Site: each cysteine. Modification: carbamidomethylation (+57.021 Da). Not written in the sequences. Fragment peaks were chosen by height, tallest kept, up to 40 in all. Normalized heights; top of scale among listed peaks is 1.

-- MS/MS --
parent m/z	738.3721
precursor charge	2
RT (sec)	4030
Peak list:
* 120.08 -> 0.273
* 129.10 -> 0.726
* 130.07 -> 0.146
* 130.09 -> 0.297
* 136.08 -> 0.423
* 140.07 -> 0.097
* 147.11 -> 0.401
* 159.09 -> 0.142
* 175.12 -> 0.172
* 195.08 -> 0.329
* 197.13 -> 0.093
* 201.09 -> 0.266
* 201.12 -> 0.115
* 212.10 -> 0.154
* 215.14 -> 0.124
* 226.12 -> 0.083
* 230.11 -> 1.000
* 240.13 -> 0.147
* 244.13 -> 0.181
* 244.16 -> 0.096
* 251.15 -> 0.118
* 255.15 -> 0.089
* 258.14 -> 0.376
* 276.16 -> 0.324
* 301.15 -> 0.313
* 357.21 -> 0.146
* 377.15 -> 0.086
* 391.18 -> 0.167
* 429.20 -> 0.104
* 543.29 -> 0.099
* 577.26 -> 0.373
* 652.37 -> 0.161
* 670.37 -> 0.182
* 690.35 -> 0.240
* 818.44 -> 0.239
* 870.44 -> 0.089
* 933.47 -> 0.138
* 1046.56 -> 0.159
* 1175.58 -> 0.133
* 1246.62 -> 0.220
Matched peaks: 147.11 y1, 276.16 y2, 391.18 y3, 577.26 y4, 690.35 y5, 818.44 y6, 933.47 y7, 1046.56 y8, 1175.58 y9, 1246.62 y10, 230.11 b2, 301.15 b3, 543.29 b5, 129.10 y1-18, 130.09 y1-17, 258.14 y2-18, 212.10 b2-18, 201.09 internal AE, 244.13 internal DK, 357.21 internal LDK, 429.20 internal AELD, 159.09 imm. W
Match: TQAELDKLWDEK
ID confidence: 99%
Elemental formula: C65H102N16O23; Monoisotopic mass: 1474.7304 Da; Precursor mass error: -0.5 ppm; Share of listed intensity explained: 69%; Backbone bonds with an ion: 10 of 11; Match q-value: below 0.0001; Taxon: Proteus mirabilis; Neutral mass: 1474.730 Da

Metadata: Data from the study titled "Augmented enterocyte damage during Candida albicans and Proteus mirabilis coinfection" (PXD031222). The study covers Candida albicans and Proteus mirabilis HI4320. Sample conditions: strain: HI4320; medium: KBM cell culture medium; treatment: none (unconditioned medium); time: 5 h. The peptides result from digestion with trypsin. MS instrument: Q Exactive HF.